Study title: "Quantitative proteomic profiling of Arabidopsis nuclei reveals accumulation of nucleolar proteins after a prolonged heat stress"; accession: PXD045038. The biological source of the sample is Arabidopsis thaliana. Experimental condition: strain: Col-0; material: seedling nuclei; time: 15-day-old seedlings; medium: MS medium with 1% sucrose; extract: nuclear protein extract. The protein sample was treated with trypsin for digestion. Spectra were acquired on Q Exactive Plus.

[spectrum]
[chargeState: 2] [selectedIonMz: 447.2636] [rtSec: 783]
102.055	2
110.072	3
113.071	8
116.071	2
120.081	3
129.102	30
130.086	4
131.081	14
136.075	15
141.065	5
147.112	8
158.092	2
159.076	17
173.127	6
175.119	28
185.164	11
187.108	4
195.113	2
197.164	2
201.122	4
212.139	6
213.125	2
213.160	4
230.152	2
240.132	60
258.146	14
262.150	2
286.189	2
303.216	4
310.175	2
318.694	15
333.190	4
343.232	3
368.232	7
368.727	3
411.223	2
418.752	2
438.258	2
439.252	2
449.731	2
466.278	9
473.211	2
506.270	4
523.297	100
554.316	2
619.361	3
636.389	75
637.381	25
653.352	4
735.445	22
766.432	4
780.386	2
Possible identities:
1) GTVLGYKR, confident
Mods: none
Molecular formula: C40H68N12O11
Intensity explained: 76%
Cleavages seen: 7 of 7
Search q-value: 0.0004
Observed mass: 892.513 Da
Stretches of unproven order: none
Marked peaks: y1 (175.119); y2 (303.216); y3 (466.278); y4 (523.297); y4^2+ (262.150); y5 (636.389); y5^2+ (318.694); y6 (735.445); y6^2+ (368.232); y7^2+ (418.752); b2 (159.076); b3 (258.146); y1-NH3 (158.092); y2-NH3 (286.189); y4-NH3 (506.270); y5-NH3 (619.361); b2-H2O (141.065); b3-H2O (240.132); a2 (131.081); a3 (230.152); precursor-H2O^2+ (438.258); int(TV-CO) (173.127); int(VL-CO) (185.164); int(TV) (201.122); int(VL) (213.160); immonium Y (136.075)